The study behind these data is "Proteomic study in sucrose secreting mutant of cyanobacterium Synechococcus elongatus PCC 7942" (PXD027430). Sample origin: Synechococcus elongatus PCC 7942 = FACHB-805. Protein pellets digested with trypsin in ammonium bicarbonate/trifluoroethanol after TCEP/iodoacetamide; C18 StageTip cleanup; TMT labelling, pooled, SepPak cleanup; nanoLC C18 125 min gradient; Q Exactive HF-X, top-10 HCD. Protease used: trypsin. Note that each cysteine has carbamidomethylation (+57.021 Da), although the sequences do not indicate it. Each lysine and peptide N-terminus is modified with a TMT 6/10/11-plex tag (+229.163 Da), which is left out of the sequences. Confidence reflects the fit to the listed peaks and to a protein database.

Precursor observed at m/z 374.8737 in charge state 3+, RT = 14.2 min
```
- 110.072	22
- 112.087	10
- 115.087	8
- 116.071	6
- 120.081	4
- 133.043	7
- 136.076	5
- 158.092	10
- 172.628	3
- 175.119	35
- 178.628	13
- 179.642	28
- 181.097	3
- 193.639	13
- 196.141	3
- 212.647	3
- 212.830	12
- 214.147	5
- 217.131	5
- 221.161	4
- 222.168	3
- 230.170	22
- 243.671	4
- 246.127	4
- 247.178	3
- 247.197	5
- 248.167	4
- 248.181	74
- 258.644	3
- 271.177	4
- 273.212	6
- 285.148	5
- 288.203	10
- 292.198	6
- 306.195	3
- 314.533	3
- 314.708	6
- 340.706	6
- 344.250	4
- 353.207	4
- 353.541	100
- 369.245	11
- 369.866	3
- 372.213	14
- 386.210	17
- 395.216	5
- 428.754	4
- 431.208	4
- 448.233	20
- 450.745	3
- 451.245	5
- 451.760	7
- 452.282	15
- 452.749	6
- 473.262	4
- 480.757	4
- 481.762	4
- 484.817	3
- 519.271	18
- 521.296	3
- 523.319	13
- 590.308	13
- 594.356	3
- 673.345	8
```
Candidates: {"RM[+15.9949]AACLR": "99%"}
Modified residues: oxidation on M2
Theoretical neutral mass: 1121.6001 Da
Backbone bonds with an ion: 6 of 6
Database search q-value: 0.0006
Stretches of unproven order: none
Marked peaks: precursor-CH4SO+++ 353.54, y1 175.12, intact tag 230.17, y3 448.23, y4 519.27, y5 590.31, b1++ 193.64, y2 288.20, Imm-R-NH3 112.09, y1-NH3 158.09, y6-CH4SO 673.35, Imm-C(cam) 133.04, y3-NH3 431.21, y2-NH3 271.18, b2-NH3++ 258.64